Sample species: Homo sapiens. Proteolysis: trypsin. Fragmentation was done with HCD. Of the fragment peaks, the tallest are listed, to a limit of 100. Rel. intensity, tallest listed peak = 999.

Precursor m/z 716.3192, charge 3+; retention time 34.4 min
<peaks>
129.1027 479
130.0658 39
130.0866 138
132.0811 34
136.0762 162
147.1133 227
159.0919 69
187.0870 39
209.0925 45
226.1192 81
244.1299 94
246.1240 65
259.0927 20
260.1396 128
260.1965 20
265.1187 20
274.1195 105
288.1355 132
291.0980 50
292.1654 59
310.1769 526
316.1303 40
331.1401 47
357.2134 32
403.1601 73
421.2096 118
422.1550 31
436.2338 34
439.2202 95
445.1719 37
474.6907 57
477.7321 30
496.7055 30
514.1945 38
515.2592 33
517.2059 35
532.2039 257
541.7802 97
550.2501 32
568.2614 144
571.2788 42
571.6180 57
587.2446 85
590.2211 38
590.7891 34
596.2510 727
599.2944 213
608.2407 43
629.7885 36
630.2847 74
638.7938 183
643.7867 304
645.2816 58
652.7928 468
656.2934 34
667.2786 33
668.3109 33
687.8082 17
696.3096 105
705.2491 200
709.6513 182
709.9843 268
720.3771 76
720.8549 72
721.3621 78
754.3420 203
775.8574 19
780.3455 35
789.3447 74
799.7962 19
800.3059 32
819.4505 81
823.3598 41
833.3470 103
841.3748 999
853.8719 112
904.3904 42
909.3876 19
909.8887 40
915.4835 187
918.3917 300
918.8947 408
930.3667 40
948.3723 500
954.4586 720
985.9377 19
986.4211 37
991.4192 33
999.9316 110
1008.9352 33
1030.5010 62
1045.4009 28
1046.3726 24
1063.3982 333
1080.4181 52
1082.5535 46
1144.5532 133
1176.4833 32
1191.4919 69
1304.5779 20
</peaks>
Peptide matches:
  (+42.01)-DYDRDKDDKISWEEYK, probability 90%
Modifications: acetylation on the N-terminus
Molecular formula: C94H135N23O35
Theoretical neutral mass: 2145.9491 Da
Protein's organism: Homo sapiens
Precursor neutral mass: 2145.936 Da
Order not fixed by the main ion series: D1-D3, R4-D5, K6-D7
Assignments: 129.1027 y1-18, 130.0866 y1-17, 136.0762 Y immonium, 147.1133 y1, 159.0919 W immonium, 292.1654 y2-18, 310.1769 y2, 357.2134 internal DKI, 403.1601 internal SWE, 421.2096 y3-18, 422.1550 internal EEY, 439.2202 y3, 445.1719 internal WEE, 477.7321 y7(2+), 515.2592 internal DRDK, 532.2039 internal SWEE, 541.7802 y8(2+), 550.2501 y4-18, 568.2614 y4, 571.2788 y13(3+), 571.6180 y13(3+) iso1, 599.2944 y9(2+), 608.2407 internal WEEY, 645.2816 b10-17(2+), 720.8549 y11(2+), 721.3621 y11(2+) iso1, 754.3420 y5, 823.3598 y6-18, 841.3748 y6, 954.4586 y7, 1082.5535 y8, 1176.4833 b9-17